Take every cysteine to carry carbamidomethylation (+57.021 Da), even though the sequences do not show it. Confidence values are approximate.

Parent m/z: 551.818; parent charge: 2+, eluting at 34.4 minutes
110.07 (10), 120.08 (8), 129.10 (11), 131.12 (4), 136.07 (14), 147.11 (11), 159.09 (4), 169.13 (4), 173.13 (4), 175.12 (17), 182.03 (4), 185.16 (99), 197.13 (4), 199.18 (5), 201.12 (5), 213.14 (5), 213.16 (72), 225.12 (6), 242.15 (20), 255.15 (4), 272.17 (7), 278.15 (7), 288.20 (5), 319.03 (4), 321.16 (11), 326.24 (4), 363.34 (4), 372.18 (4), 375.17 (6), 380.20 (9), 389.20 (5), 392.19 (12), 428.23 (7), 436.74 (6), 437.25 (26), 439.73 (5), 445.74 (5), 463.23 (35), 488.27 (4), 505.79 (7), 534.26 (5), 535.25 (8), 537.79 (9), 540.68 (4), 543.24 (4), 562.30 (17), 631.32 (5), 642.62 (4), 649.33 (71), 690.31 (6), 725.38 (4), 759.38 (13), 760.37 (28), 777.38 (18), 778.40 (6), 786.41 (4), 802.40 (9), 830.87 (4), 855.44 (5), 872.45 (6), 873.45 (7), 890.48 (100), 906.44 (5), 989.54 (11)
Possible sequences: {"LVLQSVANMK": "99%"}
Modifications: none; Molecular formula: C48H87N13O14S; Calculated monoisotopic mass: 1101.6216 Da; Order not shown by the fragments: none
Peak labels: 890.48 y8, 185.16 a2, 213.16 b2, 649.33 y6, 463.23 y4, 760.37 y7-NH3, 242.15 internal LQ, 777.38 y7, 562.30 y5, 759.38 y7-H2O, 392.19 y3, 147.11 y1, 989.54 y9, 129.10 y1-H2O, 380.20 y7-H2O 2+, 873.45 y8-NH3, 278.15 y2, 872.45 y8-H2O, 436.74 y8-H2O 2+, 375.17 y3-NH3, 631.32 y6-H2O, 445.74 y8 2+, 389.20 y7 2+, 326.24 b3

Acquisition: The sample: run type: standard. Tandem mass spectra were obtained by HCD. Sample: chemically synthesised peptides.